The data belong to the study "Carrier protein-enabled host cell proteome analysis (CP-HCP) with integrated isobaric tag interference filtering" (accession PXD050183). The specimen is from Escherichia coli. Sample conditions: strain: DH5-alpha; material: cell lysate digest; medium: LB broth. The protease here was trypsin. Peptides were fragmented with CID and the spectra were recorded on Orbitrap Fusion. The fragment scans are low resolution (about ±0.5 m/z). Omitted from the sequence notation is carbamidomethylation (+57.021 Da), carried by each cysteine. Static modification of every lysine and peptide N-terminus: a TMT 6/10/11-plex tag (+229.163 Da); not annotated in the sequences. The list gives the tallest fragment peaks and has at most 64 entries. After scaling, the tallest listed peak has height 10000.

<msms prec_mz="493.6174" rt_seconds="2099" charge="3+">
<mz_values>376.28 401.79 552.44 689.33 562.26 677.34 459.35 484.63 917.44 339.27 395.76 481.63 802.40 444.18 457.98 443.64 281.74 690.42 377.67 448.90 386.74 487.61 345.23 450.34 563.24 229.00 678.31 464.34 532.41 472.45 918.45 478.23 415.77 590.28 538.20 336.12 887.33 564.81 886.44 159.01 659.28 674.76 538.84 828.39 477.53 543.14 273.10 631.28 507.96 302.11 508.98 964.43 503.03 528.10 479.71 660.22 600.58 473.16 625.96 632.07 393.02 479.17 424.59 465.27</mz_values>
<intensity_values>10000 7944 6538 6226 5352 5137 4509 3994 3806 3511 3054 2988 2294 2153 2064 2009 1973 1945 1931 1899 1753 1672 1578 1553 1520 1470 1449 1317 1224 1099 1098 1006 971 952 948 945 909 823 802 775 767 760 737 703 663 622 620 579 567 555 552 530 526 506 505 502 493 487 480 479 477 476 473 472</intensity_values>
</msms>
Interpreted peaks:
376.28,y1
562.26,y2
281.74,y2++
677.34,y3
339.27,y3++
395.76,y4++
590.28,b4
689.33,b5
802.40,b6
401.79,b6++
917.44,b7
459.35,b7++
552.44,b8++
659.28,y3-H2O
386.74,y4-H2O++
336.12,b5-H2O++
450.34,b7-H2O++
345.23,b1 or b5++
487.61,precursor-H2O+++
159.01,immonium W
563.24,y2 13C
678.31,y3 13C
690.42,b5 13C
918.45,b7 13C
Candidate: DSGTVLDWK
How sure: 99%
Competing matches: none close
Modifications: only the fixed ones; Chemical formula: C61[13C]8H109N13[15N]2O20; Source protein: Thymidine phosphorylase (deoA, Q8XB35); Position in protein: 65-73; Neutral mass: 1477.830 Da; Residues the ladder does not order: D1-T4